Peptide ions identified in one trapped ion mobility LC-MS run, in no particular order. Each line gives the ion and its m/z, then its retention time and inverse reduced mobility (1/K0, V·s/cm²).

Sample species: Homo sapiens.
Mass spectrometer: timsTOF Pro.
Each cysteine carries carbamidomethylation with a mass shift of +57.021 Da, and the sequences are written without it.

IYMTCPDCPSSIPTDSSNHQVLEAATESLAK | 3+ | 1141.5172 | 69.6 min | 1.150
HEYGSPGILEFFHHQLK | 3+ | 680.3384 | 62.6 min | 0.978
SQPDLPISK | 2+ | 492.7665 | 36.1 min | 0.826
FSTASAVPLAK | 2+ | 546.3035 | 43.7 min | 0.877
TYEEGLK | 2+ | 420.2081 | 20.5 min | 0.780
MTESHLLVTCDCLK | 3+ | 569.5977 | 46.5 min | 0.809
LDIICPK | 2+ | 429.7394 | 42.3 min | 0.800
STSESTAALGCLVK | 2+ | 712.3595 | 49.1 min | 0.997
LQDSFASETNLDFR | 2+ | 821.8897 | 62.6 min | 1.069
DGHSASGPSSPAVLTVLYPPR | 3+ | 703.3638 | 69.3 min | 1.014
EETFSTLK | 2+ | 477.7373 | 32.8 min | 0.825
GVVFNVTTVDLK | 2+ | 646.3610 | 68.0 min | 0.960
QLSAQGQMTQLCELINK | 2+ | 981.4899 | 72.4 min | 1.199
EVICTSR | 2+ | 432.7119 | 18.4 min | 0.792
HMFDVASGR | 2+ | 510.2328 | 29.7 min | 0.850
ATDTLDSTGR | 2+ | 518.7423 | 18.2 min | 0.838
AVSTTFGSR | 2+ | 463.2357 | 24.2 min | 0.807
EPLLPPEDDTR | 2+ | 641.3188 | 43.5 min | 0.952
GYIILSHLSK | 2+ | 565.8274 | 46.7 min | 0.940
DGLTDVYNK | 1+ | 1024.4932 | 38.5 min | 1.335
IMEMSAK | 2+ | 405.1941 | 24.1 min | 0.768
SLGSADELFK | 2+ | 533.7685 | 52.4 min | 0.860
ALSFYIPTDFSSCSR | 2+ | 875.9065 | 80.2 min | 1.116
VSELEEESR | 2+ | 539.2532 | 22.1 min | 0.884
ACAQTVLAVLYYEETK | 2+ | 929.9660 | 83.5 min | 1.143
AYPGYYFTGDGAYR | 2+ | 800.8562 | 56.4 min | 1.025
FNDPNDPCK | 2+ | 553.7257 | 22.2 min | 0.862
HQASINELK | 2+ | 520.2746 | 18.9 min | 0.871
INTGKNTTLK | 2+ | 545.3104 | 13.4 min | 0.860
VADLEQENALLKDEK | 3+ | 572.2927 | 45.7 min | 0.858
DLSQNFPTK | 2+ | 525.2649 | 38.8 min | 0.865
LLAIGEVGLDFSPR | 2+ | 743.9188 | 69.5 min | 1.064
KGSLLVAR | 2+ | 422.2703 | 18.8 min | 0.807
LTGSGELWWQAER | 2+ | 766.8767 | 61.7 min | 1.016
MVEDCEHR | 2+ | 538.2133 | 4.2 min | 0.854
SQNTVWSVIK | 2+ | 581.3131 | 53.8 min | 0.897
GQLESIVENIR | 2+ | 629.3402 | 61.9 min | 0.980
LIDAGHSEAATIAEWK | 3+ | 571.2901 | 53.0 min | 0.892
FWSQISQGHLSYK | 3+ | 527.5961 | 49.9 min | 0.838
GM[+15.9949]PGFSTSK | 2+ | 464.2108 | 18.9 min | 0.798